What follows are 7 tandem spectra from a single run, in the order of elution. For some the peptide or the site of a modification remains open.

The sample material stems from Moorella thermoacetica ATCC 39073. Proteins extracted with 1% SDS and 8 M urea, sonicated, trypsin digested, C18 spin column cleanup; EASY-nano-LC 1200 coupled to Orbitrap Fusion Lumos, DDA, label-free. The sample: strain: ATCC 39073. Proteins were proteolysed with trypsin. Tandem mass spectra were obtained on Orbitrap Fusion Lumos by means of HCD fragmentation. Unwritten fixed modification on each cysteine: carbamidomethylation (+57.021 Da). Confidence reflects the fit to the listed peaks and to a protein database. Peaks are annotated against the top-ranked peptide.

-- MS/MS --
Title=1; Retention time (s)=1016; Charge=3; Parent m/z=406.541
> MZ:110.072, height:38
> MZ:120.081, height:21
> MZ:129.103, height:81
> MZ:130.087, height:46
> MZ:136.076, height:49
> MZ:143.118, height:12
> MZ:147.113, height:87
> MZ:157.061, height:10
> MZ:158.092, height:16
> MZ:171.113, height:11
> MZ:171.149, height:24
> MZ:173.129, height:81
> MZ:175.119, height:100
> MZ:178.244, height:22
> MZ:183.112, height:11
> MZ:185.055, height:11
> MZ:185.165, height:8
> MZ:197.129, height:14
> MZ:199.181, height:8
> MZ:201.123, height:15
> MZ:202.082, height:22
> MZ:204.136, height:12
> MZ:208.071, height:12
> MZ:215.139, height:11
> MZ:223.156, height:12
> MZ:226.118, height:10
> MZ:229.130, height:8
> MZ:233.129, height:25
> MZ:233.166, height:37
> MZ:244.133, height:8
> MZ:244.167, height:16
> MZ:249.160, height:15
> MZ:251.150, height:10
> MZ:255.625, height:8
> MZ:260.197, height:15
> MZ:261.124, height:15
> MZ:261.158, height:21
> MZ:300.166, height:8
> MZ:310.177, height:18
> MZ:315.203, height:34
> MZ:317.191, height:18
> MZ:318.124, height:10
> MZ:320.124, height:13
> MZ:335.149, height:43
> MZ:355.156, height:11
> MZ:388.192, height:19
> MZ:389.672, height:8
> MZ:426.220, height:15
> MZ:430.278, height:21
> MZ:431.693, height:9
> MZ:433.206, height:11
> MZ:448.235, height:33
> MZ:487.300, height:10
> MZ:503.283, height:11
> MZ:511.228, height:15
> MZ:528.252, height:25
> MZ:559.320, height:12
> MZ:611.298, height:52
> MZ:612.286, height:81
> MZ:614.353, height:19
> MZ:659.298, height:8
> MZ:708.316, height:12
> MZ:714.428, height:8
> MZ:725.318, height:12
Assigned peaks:
175.119	y(1)
528.252	b(4)
430.278	y(4)
317.191	y(3)
158.092	y(1)-NH3
511.228	b(4)-NH3
559.320	y(5)
229.130	y(2)-NH3
300.166	y(3)-NH3
255.625	b(4)-H2O(2+)
659.298	b(5)
Proposed peptides: {"QRQDMELAAR": "confident"}

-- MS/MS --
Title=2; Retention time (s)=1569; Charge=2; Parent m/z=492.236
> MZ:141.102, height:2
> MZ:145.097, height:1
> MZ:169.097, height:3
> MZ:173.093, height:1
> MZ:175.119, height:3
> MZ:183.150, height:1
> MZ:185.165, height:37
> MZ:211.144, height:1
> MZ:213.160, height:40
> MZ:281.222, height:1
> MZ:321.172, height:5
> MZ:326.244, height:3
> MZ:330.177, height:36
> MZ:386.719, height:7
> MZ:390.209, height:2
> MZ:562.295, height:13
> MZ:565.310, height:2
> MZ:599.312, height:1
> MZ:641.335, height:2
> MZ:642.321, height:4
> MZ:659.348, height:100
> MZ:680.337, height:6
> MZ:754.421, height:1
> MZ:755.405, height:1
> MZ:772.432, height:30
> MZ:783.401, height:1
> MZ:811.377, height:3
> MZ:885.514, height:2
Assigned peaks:
680.337	y(6)
175.119	y(1)
811.377	y(7)
565.310	y(5)
145.097	a(2)
173.093	b(2)
Proposed peptides: {"ATMDGYAVR": "fairly confident"}
Likely also present: VILPATSQR (2+, m/z 492.80): b(2) 213.160, b(3) 326.244, y(3) 390.209, y(5) 562.295, y(6) 659.348, y(7) 772.432, y(8) 885.514

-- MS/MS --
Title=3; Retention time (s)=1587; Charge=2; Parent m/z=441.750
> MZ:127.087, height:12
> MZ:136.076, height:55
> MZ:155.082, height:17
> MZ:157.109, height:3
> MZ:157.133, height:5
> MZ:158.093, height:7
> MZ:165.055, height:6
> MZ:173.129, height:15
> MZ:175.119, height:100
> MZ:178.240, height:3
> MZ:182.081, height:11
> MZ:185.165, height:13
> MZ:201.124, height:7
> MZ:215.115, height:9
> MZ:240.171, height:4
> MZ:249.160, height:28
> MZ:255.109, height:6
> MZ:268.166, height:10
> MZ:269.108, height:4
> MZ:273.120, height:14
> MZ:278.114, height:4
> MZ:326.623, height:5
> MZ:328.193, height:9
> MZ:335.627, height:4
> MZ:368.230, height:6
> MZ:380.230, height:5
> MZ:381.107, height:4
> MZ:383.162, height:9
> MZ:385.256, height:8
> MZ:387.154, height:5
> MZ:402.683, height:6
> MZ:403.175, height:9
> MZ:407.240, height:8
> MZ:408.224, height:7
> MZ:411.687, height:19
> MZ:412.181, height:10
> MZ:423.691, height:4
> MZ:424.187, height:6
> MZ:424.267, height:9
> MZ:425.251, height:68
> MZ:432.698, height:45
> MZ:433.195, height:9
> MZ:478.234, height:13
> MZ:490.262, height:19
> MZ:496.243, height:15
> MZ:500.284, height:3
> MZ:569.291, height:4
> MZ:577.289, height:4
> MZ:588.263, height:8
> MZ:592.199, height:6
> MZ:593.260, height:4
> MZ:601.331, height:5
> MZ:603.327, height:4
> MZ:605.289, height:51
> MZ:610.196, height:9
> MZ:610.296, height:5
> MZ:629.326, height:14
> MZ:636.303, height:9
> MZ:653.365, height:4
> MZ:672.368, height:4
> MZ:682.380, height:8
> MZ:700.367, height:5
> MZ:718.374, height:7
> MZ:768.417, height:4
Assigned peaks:
136.076	imm(Y)
173.129	a(2)
682.380	y(6)
718.374	b(7)-H2O
201.124	b(2)
569.291	y(5)
Proposed peptides: {"TVLSTYAK": "leaning"}

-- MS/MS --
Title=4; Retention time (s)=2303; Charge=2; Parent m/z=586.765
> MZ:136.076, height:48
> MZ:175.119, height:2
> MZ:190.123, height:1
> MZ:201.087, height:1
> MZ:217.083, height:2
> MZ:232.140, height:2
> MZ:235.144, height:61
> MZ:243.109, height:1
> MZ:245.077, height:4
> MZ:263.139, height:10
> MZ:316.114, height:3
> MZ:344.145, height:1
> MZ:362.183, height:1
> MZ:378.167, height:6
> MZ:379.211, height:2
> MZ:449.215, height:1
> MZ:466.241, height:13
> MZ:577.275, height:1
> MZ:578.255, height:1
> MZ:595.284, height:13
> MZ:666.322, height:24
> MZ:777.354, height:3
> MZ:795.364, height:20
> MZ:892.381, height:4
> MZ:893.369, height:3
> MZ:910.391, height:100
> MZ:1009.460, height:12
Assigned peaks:
910.391	y(8)
235.144	a(2)
136.076	imm(Y)
666.322	y(6)
795.364	y(7)
595.284	y(5)
466.241	y(4)
1009.460	y(9)
263.139	b(2)
378.167	b(3)
245.077	int. DE
892.381	y(8)-H2O
777.354	y(7)-H2O
316.114	int. DEA
893.369	y(8)-NH3
175.119	y(1)
379.211	y(3)
232.140	y(2)
217.083	int. ES
362.183	y(3)-NH3
577.275	y(5)-H2O
449.215	y(4)-NH3
344.145	int. VDE
201.087	int. EA
Proposed peptides: {"YVDEAESFGR": "confident"}

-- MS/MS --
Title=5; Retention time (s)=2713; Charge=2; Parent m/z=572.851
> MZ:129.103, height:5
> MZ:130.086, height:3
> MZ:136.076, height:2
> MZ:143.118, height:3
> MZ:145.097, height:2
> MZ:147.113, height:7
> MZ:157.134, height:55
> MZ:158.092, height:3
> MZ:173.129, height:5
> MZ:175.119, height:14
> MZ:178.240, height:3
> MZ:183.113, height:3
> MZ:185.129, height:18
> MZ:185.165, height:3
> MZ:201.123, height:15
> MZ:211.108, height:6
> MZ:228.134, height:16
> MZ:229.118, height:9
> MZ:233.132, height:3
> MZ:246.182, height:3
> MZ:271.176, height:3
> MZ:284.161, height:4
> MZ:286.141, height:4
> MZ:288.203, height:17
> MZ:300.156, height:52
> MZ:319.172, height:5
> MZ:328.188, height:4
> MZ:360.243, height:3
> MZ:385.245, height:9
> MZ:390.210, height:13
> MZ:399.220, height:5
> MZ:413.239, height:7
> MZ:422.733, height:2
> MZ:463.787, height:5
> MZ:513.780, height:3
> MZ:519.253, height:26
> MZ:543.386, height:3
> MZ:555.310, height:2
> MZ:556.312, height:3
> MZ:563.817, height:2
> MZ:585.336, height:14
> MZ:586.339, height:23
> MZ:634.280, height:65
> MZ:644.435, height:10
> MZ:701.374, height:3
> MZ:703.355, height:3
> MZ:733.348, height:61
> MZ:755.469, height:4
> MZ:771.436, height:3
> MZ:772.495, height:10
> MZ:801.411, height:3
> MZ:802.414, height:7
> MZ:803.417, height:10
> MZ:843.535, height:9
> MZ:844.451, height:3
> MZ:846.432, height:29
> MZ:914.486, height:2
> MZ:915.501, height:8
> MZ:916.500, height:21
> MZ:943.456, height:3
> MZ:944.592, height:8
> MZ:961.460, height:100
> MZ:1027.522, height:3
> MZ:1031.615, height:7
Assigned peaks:
201.123	b(2)
772.495	y(7)
644.435	y(6)
843.535	y(8)
944.592	y(9)
1031.615	y(10)
147.113	y(1)
173.129	a(2)
463.787	y(9)-H2O(2+)
129.103	y(1)-H2O
755.469	y(7)-NH3
284.161	b(3)-H2O
543.386	y(5)
246.182	y(2)
130.086	y(1)-NH3
183.113	b(2)-H2O
Proposed peptides: {"LSTAQTALLVK": "fairly confident"}
Likely also present: AIDLVDEAGSR (2+, m/z 573.29): y(1) 175.119, b(2) 185.129, b(3) 300.156, y(3) 319.172, y(4) 390.210, b(4) 413.239, y(5) 519.253, y(6) 634.280, y(7) 733.348, y(8) 846.432, y(9) 961.460

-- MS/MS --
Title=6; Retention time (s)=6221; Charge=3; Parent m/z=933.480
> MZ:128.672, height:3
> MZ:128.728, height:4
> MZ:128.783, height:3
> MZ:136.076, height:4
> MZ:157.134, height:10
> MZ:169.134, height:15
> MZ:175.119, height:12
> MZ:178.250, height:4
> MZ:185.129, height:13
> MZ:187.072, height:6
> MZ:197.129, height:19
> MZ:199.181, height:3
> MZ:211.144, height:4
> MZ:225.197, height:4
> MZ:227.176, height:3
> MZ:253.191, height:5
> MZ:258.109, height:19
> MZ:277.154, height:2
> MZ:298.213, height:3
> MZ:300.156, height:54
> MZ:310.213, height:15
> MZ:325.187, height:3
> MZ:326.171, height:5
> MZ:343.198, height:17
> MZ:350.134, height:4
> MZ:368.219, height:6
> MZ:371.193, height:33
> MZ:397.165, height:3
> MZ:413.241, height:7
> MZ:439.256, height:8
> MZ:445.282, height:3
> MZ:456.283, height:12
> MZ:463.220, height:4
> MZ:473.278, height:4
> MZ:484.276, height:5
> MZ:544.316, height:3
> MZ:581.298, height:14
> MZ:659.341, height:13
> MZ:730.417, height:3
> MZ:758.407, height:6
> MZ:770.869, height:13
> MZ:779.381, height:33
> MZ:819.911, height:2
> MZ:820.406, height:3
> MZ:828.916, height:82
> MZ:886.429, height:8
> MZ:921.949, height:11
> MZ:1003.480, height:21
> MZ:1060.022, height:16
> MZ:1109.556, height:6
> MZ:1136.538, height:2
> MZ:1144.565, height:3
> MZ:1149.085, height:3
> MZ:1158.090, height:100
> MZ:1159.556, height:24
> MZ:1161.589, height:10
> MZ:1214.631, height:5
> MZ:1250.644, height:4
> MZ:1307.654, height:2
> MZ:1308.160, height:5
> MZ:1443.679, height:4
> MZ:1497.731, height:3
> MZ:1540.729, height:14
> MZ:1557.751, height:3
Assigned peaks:
1158.090	y(19)(2+)
828.916	y(13)(2+)
300.156	b(3)
779.381	y(12)(2+)
371.193	b(4)
1003.480	y(16)(2+)
258.109	int. ADA
197.129	int. PV
343.198	a(4)
1060.022	y(17)(2+)
169.134	int. PV-CO
310.213	int. LPV
1540.729	y(12)-NH3
581.298	y(8)(2+)
770.869	y(12)-NH3(2+)
185.129	b(2)
659.341	int. PVLYAD
175.119	y(1)
456.283	a(5)
921.949	y(15)(2+)
1161.589	y(8)
157.134	a(2)
886.429	y(14)(2+)
187.072	int. AD
1109.556	y(18)(2+)
484.276	b(5)
1214.631	y(20)(2+)
1308.160	y(22)(2+)+i
350.134	int. YAD
1443.679	y(11)-NH3
473.278	int. PVLY
463.220	int. LYAD
136.076	imm(Y)
211.144	int. LP
1144.565	y(8)-NH3
1149.085	y(19)-H2O(2+)
1557.751	y(12)
544.316	int. PVLYA
820.406	y(13)-NH3(2+)
819.911	y(13)-H2O(2+)
1307.654	y(22)(2+)
277.154	int. LY
Proposed peptides: {"LADALPVLYADVPPSDRPLYYMYR": "confident"}

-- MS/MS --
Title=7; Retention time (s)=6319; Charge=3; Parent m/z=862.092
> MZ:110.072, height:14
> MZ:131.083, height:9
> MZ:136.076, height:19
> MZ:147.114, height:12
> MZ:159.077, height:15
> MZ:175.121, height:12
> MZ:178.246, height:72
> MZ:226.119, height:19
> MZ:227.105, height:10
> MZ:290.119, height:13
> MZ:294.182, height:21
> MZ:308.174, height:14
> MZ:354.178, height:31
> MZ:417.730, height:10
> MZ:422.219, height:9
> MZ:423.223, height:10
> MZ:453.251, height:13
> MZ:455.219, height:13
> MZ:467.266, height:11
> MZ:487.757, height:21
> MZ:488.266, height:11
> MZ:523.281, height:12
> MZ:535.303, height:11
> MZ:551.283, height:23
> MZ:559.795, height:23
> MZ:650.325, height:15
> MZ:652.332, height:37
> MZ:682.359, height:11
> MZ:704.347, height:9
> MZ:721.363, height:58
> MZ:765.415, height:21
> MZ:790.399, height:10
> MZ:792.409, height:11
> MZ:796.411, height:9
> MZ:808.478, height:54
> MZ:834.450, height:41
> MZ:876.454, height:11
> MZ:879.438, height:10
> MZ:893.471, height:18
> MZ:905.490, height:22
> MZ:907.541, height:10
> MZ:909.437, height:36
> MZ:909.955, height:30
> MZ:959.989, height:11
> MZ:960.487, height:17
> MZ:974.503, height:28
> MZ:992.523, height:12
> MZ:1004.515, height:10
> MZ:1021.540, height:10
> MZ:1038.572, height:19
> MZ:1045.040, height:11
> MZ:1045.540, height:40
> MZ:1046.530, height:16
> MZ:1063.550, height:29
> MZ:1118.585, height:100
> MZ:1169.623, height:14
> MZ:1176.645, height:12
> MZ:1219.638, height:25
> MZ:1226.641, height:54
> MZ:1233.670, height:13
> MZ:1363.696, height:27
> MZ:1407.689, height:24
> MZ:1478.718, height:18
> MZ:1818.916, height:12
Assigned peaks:
808.478	y(6)
1226.641	y(10)
1363.696	y(11)
1038.572	y(8)
136.076	imm(Y)
1478.718	y(12)
960.487	y(16)(2+)+i
159.077	b(2)
110.072	imm(H)
1169.623	y(9)
175.121	y(1)
682.359	y(11)(2+)
959.989	y(16)(2+)
1045.040	y(18)(2+)
1021.540	y(8)-NH3
907.541	y(7)
796.411	y(13)(2+)
131.083	a(2)
Proposed peptides: {"ASSSYGLTPELDHGMMVPLYFLR": "confident"}
Likely also present: GLHNLDAIASALGMTPQQLTQEFK (3+, m/z 861.78): y(1) 147.114, y(2) 294.182, b(3) 308.174, b(4) 422.219, y(3) 423.223, b(5) 535.303, y(4) 551.283, b(6) 650.325, y(5) 652.332, b(7) 721.363, y(6) 765.415, b(8) 834.450, y(7) 893.471, b(9) 905.490, b(10) 992.523, b(11) 1063.550, y(9) 1118.585, b(12) 1176.645, y(10) 1219.638, y(12) 1407.689, b(18) 1818.916